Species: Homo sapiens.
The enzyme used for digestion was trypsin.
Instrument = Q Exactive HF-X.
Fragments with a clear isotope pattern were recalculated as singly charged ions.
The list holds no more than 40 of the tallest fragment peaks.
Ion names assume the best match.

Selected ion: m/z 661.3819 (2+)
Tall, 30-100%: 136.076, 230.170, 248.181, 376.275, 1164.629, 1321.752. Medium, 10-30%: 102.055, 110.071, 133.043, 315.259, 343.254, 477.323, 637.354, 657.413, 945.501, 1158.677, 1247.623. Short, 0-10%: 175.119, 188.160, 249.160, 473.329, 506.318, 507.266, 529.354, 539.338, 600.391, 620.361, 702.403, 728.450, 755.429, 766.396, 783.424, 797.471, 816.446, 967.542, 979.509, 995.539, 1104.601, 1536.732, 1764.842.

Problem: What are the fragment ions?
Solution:
376.275,y1
473.329,y2
816.446,y5
979.509,y6
343.254,b1
506.318,b2
637.354,b3
315.259,a1
1321.752,p
136.076,immonium Y
230.170,tag ion

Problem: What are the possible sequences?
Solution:
1) (tmt)-LYMPDPK(tmt) | 95%